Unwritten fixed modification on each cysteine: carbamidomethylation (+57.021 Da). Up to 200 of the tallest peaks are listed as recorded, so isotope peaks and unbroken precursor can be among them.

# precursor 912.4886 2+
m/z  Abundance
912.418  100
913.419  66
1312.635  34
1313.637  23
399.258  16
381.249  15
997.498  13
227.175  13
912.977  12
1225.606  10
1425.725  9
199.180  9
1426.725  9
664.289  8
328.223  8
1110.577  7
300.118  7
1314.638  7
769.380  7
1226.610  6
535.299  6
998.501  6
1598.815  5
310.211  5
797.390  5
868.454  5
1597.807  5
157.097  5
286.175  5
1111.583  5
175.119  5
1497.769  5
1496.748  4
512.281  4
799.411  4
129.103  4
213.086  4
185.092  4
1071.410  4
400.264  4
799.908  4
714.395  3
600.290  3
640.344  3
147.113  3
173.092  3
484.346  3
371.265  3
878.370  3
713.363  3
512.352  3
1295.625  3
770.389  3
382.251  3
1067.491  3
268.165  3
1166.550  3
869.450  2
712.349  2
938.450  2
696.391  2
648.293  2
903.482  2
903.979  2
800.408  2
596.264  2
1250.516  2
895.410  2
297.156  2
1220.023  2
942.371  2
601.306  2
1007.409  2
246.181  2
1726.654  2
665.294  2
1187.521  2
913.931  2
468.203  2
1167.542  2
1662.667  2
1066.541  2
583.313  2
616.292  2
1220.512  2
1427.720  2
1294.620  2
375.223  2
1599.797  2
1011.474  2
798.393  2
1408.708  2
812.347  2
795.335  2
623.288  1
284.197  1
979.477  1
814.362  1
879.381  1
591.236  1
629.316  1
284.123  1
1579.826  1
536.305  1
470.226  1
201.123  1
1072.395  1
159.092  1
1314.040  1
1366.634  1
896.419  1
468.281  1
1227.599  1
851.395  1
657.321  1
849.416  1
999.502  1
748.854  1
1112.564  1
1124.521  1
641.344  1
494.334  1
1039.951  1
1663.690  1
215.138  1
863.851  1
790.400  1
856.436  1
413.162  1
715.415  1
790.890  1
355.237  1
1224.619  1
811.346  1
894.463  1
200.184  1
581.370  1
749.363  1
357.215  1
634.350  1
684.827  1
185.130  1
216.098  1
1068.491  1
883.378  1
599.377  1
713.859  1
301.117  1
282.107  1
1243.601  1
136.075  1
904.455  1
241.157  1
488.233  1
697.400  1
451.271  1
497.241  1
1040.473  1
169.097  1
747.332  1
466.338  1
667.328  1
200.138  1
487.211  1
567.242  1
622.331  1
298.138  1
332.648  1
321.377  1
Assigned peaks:
129.103 y(1)-H2O
147.113 y(1)
173.092 int TA
185.130 int AI
199.180 a(2)
200.184 a(2) iso1
201.123 int IS
215.138 int LT
227.175 b(2)
246.181 y(2)
268.165 int LTA-H2O
286.175 int LTA
310.211 b(3)-H2O
328.223 b(3)
357.215 y(3)-H2O
371.265 a(4)
375.223 y(3)
381.249 b(4)-H2O
382.251 b(4)-H2O iso1
399.258 b(4)
400.264 b(4) iso1
484.346 a(5)
494.334 b(5)-H2O
512.281 y(4)
512.352 b(5)
581.370 b(6)-H2O
599.377 b(6)
622.331 y(5)-H2O
640.344 y(5)
641.344 y(5) iso1
696.391 b(7)-H2O
697.400 b(7)-H2O iso1
713.363 y(12)++
713.859 y(12)++ iso1
714.395 b(7)
769.380 y(6)
770.389 y(6) iso1
790.400 y(14)-H2O++
790.890 y(14)-NH3++
799.411 y(14)++
799.908 y(14)++ iso1
800.408 y(14)++ iso2
868.454 y(7)
869.450 y(7) iso1
903.482 prec-H2O++
903.979 prec-H2O++ iso1
979.477 y(8)-H2O
997.498 y(8)
998.501 y(8) iso1
999.502 y(8) iso2
1110.577 y(9)
1111.583 y(9) iso1
1225.606 y(10)
1226.610 y(10) iso1
1294.620 y(11)-H2O
1295.625 y(11)-NH3
1312.635 y(11)
1313.637 y(11) iso1
1314.638 y(11) iso2
1408.708 y(12)-NH3
1425.725 y(12)
1426.725 y(12) iso1
1427.720 y(12) iso2
1496.748 y(13)
1597.807 y(14)
1598.815 y(14) iso1
Putative peptide: LLTAISDIEVEQHEVK
Estimated probability: 50%
Close rivals: LLTAISDLEVEQHEVK (prob. 50%)
These differ only by I and L, which have the same mass.
Apparently also in the isolation window: SPDPAQSEAKPEADGWEM(ox)MPGM(ox)MGR (3+, m/z 913.05): y(1) 175.119, b(2) 185.092, b(3) 300.118, b(6) 596.264, y(6) 664.289, y(7) 795.335, b(8) 812.347, b(9) 883.378, y(8) 942.371, b(10) 1011.474, y(9) 1071.410

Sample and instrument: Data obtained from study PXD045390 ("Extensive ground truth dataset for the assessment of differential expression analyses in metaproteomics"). A ground-truth metaproteomics dataset built to benchmark statistical methods for differential protein abundance. Six microbes were grown in biological quadruplicate under one or two conditions (temperature, light, medium, or closely related strains) and their peptides were mixed at defined ratios into three background matrices (mouse feces, sterile corn root, gnotobiotic mouse feces), giving 13 mixes of different complexity in quadruplicate; pure cultures were also measured. The sample was digested using trypsin. The fragmentation method was HCD, and the measurements were made on Orbitrap Exploris 480.